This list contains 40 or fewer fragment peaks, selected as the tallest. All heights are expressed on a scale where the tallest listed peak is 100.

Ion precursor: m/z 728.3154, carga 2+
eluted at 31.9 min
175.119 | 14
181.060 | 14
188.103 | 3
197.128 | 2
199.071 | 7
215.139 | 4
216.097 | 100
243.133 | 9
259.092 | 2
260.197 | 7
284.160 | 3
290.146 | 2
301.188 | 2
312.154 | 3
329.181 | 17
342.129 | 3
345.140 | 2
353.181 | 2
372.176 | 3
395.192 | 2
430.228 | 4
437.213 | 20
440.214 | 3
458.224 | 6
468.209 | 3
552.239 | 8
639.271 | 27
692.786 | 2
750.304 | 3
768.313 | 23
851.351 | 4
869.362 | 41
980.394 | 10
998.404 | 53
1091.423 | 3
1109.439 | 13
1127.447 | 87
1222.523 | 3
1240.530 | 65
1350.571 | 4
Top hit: SQIEETESDFDR (confidence 99%)
Chemical formula: C59H90N16O27
Theoretical neutral mass: 1454.6161 Da
Share of listed intensity explained: 92%
Backbone bonds with an ion: 10 of 11
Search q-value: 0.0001
Precursor neutral mass: 1454.616 Da
Peaks accounted for: 216.097 b2, 1127.447 y9, 1240.530 y10, 998.404 y8, 869.362 y7, 639.271 y5, 768.313 y6, 437.213 y3, 329.181 b3, 175.119 y1, 1109.439 y9-H2O, 980.394 y8-H2O, 243.133 internal-IE, 552.239 y4, 199.071 b2-NH3, 458.224 b4, 215.139 internal-IE-CO, 430.228 a4, 851.351 y7-H2O, 1350.571 y11-H2O, 188.103 a2, 312.154 b3-NH3, 1222.523 y10-H2O, 750.304 y6-H2O, 372.176 internal-IEE, 440.214 b4-H2O, 259.092 internal-EE, 290.146 y2, 301.188 a3

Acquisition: The sample was prepared from Staphylococcus aureus. Sample details: extract: insoluble protein fraction, trypsin digest. The sample was digested using trypsin. Spectra were acquired on Q Exactive.